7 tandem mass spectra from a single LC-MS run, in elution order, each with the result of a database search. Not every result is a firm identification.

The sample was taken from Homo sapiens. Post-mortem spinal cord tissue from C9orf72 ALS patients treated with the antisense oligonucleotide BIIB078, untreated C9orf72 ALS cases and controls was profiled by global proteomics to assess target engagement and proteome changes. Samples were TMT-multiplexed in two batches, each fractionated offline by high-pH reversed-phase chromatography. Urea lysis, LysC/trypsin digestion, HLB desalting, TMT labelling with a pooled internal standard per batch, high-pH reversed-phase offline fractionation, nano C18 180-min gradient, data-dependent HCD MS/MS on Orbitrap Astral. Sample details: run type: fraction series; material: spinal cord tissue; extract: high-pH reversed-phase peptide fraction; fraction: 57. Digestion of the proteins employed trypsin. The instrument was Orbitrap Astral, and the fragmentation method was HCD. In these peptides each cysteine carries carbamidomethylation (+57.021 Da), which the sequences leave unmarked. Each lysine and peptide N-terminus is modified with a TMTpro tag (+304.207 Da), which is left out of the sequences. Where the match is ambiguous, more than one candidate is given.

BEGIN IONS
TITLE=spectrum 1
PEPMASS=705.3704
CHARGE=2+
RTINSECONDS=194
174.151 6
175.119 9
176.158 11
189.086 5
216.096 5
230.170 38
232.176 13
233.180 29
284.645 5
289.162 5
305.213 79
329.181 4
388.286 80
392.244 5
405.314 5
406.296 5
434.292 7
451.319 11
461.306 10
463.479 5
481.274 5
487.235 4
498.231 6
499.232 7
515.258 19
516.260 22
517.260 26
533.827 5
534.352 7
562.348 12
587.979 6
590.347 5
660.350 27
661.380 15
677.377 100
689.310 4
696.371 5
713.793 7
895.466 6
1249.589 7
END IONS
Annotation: none made
Plausible peptides: unidentified

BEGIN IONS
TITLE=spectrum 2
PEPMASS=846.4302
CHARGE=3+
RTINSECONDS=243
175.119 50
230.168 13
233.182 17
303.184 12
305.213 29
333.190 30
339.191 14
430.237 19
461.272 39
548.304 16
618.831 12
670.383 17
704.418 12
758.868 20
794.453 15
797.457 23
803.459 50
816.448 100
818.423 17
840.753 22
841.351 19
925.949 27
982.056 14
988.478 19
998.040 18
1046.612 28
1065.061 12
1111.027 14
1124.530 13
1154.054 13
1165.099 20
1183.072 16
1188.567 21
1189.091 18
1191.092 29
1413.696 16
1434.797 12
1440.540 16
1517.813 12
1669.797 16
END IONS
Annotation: none made
Plausible peptides: not identified

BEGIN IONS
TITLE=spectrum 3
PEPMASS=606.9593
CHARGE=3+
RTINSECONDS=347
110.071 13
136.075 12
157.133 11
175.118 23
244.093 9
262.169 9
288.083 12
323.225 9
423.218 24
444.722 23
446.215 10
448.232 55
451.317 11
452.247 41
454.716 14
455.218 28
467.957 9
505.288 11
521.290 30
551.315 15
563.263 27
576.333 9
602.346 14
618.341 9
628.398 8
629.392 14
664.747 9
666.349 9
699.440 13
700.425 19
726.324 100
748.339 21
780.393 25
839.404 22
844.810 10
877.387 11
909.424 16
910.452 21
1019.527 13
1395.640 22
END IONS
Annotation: none made
Plausible peptides: no peptide assigned

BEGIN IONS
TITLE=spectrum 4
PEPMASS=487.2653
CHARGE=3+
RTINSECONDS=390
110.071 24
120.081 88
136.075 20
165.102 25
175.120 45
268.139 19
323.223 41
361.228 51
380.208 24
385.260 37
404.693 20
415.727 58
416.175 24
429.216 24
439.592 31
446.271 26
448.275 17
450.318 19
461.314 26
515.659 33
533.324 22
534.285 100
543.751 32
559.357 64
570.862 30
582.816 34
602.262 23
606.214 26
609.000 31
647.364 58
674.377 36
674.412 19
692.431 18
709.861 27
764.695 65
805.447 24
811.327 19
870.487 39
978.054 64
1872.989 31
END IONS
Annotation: none made
Plausible peptides: none found

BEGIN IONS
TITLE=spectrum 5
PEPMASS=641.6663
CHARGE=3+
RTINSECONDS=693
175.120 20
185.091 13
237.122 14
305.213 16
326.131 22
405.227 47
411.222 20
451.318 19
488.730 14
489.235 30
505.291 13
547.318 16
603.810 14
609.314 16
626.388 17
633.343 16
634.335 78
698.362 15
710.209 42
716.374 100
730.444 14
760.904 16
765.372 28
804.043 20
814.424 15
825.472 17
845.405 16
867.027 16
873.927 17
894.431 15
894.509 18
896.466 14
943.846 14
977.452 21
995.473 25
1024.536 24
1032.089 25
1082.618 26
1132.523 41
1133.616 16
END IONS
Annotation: none made
Plausible peptides: not identified

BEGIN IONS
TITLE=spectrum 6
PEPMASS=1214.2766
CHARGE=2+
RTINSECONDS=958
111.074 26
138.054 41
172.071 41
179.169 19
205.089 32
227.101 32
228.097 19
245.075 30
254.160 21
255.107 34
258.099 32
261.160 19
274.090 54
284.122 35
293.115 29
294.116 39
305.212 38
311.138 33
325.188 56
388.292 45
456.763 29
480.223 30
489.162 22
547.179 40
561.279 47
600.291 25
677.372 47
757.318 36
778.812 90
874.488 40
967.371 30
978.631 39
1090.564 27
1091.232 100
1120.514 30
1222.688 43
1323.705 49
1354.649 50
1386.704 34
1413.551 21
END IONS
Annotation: none made
Plausible peptides: not identified

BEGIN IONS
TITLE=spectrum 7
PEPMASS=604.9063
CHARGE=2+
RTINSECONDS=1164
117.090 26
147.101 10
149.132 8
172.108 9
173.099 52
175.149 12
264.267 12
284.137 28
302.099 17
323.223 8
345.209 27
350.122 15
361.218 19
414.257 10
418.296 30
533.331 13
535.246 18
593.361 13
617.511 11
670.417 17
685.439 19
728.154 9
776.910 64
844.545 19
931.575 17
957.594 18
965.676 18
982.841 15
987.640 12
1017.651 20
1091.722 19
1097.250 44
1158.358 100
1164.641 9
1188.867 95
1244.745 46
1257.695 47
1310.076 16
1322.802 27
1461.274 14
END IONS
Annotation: none made
Plausible peptides: not identified